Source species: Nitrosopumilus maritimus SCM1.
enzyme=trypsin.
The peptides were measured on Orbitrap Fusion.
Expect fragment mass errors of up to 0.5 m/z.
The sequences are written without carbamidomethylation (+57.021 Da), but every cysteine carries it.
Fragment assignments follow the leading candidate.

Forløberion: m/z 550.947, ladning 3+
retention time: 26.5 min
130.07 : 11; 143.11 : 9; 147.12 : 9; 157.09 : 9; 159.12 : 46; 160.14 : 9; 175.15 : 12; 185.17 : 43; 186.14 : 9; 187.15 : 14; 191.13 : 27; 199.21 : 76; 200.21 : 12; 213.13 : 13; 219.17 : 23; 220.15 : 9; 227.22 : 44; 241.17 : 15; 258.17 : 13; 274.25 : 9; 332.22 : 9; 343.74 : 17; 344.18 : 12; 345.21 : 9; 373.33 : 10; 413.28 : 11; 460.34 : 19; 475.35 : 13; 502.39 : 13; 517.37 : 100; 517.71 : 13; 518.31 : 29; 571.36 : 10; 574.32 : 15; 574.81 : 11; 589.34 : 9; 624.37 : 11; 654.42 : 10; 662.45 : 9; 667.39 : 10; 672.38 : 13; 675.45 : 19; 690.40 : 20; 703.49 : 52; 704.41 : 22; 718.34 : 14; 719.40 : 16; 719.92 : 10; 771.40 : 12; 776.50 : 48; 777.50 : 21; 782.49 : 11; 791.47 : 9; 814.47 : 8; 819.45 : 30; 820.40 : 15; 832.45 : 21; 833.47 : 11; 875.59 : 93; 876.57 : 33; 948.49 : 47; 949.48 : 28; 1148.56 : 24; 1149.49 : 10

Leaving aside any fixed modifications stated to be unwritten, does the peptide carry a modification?
No, none.

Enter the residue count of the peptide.
It has 14 residues.

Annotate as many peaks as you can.
175.15 y1, 274.25 y2, 373.33 y3, 187.15 y3^2, 460.34 y4, 517.37 y5, 703.49 y6, 832.45 y7, 258.17 b2, 502.39 b4, 589.34 b5, 690.40 b6, 819.45 b7, 948.49 b8, 814.47 y7-H2O, 241.17 b2-NH3, 571.36 b5-H2O, 672.38 b6-H2O, 662.45 a6, 159.12 imm W, 704.41 y6 M+1, 820.40 b7 M+1, 833.47 y7 M+1, 949.48 b8 M+1

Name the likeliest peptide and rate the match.
- TRPFSTEEWGSVVR (confident, 99%)

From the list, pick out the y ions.
y1, y2, y3, y4, y5, y6 and y7.

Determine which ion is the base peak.
You are looking at y5 at m/z 517.37, which corresponds to the last 5 residues (GSVVR), charge 1+.

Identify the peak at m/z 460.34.
At m/z 460.34 the ion is y4, which denotes the last 4 residues (SVVR), charge 1+.